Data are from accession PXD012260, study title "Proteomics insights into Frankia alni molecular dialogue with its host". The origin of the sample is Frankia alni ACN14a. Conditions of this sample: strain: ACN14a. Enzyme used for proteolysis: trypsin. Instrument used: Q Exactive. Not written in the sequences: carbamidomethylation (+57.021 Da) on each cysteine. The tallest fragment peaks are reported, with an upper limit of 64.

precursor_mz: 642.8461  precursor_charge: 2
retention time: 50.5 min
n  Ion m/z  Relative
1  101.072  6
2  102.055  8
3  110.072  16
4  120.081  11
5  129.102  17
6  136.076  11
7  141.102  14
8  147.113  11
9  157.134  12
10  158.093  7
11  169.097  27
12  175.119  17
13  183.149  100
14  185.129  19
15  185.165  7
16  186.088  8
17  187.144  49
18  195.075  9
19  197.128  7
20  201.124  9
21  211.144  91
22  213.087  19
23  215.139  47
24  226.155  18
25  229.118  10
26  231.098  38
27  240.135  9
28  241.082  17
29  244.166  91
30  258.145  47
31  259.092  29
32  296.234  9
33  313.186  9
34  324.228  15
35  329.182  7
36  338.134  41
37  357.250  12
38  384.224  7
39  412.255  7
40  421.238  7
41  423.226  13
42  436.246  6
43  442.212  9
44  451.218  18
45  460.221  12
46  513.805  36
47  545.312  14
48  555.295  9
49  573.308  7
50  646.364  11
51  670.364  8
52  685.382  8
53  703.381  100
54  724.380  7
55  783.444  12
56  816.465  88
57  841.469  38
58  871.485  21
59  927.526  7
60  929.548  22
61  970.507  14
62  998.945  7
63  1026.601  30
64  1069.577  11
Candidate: EEPLIGTGMLPK (99%)
Share of listed intensity explained: 58%
Protein: Serine--tRNA ligase (serS, Q0RNT4)
Measured neutral mass: 1283.678 Da
Order not shown by the fragments: G8-M9
Peak labels: {"147.11": "y1 +K", "244.17": "y2 +P", "357.25": "y3 +L", "545.31": "y5 +GM", "646.36": "y6 +T", "703.38": "y7 +G", "816.47": "y8 +I", "929.55": "y9 +L", "1026.60": "y10 +P", "513.81": "y10++", "259.09": "b2 +EE", "129.10": "y1-H2O", "226.16": "y2-H2O", "241.08": "b2-H2O", "338.13": "b3-H2O", "451.22": "b4-H2O", "102.06": "a1", "231.10": "a2", "183.15": "internal-PL-CO", "211.14": "internal-PL", "324.23": "internal-PLI", "329.18": "internal-IGTG"}